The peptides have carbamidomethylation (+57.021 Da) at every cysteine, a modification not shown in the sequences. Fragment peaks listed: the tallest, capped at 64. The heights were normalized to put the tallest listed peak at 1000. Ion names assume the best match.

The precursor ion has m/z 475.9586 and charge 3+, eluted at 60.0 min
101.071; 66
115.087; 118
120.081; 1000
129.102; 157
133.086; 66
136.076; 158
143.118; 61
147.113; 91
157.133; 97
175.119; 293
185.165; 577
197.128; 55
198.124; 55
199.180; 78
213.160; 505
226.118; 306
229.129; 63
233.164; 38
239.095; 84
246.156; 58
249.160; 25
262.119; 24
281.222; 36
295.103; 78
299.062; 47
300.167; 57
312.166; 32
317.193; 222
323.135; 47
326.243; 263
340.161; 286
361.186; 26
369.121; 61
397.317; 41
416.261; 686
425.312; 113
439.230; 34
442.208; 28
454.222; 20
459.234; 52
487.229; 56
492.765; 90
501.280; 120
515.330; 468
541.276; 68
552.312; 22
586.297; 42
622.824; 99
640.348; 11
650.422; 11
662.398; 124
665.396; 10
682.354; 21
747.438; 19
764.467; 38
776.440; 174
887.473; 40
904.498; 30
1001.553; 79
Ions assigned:
y1+: 175.119
y2+: 246.156
y3+: 317.193
y4+: 416.261
y5+: 515.330
y6+: 662.398
y7+: 776.440
y8+: 904.498
y9+: 1001.553
y9++: 501.280
b2+: 213.160
b3+: 326.243
b4+: 425.312
b6+: 650.422
b7+: 764.467
y2-NH3+: 229.129
y3-NH3+: 300.167
y8-NH3+: 887.473
y9-NH3++: 492.765
b7-NH3+: 747.438
a2+: 185.165
a4+: 397.317
internal-VP: 197.128
internal-PQ-CO: 198.124
internal-PQ: 226.118
internal-NF: 262.119
internal-PQN: 340.161
internal-NFV: 361.186
internal-VPQN: 439.230
internal-PQNF: 487.229
internal-PQNFV: 586.297
imm. Q: 101.071
imm. F: 120.081
Top hit: VLIVPQNFVVAAR
Chance of being right: 0.99
Chemical formula: C67H112N18O16; Monoisotopic mass: 1424.8504 Da; Precursor error: +2.5 ppm; Backbone bonds with an ion: 11 of 12; Observed mass: 1424.854 Da; Order not shown by the fragments: V1-L2

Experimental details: enzyme=trypsin. Instrument for these spectra: Q Exactive HF.